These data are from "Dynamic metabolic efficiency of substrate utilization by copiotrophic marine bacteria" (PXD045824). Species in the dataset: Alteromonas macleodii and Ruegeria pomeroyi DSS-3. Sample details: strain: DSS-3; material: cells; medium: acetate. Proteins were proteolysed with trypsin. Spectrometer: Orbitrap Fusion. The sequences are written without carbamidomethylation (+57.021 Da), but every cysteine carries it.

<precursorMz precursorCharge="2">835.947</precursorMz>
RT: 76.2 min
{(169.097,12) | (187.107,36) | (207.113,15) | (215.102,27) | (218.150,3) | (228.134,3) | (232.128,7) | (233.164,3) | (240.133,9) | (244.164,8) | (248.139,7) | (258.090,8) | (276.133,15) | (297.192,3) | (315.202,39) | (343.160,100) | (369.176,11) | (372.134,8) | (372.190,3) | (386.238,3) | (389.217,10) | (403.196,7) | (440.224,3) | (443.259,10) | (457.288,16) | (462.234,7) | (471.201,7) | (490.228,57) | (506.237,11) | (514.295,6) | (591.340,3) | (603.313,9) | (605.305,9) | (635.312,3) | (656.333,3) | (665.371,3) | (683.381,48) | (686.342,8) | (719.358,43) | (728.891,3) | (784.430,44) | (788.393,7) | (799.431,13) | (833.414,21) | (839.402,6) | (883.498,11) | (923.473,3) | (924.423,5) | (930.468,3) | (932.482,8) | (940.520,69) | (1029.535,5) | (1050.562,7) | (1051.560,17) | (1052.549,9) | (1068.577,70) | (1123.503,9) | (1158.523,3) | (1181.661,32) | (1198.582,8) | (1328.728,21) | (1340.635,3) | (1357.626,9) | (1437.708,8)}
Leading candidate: DVQFIQGVTPEGRPK
Conf.: 0.99
Also possible: nothing close
PTMs: none
Elemental formula: C74H119N21O23
Explained intensity: 65%
Bond coverage: 10 of 14
From protein: DUF1523 domain-containing protein (SPO3320, Q5LN92)
Neutral mass: 1669.879 Da
Order not fixed by the main ion series: D1-V2, P10-E11, G12-R13, P14-K15
Ions assigned: {"b3": 343.16, "y10": 1068.58, "y9": 940.52, "b4": 490.23, "y6": 683.38, "y7": 784.43, "a2": 187.11, "y11": 1181.66, "b2": 215.10, "y12": 1328.73, "y10-NH3": 1051.56, "y4": 457.29, "int(QF)": 276.13, "y8": 883.50, "int(QFI)": 389.22, "b5": 603.31, "y2": 244.16, "b7": 788.39, "y10-H2O": 1050.56, "a4": 462.23, "int(QF-CO)": 248.14, "int(VQ)": 228.13, "y6-H2O": 665.37, "int(PEGR)": 440.22, "y13++": 728.89, "y11++": 591.34}